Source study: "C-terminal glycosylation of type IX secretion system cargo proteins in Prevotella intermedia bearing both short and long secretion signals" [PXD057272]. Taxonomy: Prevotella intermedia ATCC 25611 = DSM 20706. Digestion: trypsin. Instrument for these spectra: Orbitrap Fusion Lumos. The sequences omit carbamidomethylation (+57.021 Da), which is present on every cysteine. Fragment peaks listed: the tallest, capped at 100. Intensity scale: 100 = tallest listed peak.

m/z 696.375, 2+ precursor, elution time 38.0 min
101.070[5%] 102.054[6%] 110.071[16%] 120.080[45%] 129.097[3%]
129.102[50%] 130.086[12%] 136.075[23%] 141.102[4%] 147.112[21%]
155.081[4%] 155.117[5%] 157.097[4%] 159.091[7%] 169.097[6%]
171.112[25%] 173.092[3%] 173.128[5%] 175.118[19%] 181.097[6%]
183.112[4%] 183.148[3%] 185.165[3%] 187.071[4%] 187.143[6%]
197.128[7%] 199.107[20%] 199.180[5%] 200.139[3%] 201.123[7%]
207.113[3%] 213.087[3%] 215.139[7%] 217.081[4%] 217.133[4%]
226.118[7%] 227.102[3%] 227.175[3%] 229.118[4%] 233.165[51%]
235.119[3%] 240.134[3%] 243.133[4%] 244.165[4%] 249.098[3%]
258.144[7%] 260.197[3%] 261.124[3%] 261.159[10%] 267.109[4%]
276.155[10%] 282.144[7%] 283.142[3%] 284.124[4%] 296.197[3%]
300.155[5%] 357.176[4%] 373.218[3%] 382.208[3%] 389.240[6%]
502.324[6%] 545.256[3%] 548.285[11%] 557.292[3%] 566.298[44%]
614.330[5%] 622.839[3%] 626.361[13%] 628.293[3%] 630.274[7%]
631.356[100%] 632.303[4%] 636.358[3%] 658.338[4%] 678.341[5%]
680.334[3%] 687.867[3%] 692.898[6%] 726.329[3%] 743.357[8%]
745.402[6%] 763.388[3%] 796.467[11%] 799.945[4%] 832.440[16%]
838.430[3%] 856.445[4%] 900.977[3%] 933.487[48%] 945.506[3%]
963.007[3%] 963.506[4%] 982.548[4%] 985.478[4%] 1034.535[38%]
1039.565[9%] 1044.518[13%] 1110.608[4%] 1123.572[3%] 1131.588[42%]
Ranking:
1. FLPTTSNELLEK 99%
Cleavages seen: 10 of 11
Matched peaks:
147.112  y1
276.155  y2
389.240  y3
502.324  y4
745.402  y6
832.440  y7
933.487  y8
1034.535  y9
1131.588  y10
566.298  y10^2
622.839  y11^2
261.159  b2
129.102  y1-H2O
130.086  y1-NH3
258.144  y2-H2O
557.292  y10-H2O^2
233.165  a2
687.867  parent-NH3^2
171.112  int. PT-CO
181.097  int. PT-H2O
199.107  int. PT
199.180  int. LL-CO
215.139  int. EL-CO
227.175  int. LL
243.133  int. EL
282.144  int. PTT-H2O
300.155  int. PTT
357.176  int. NEL
630.274  int. PTTSNE
102.054  imm(E)
120.080  imm(F)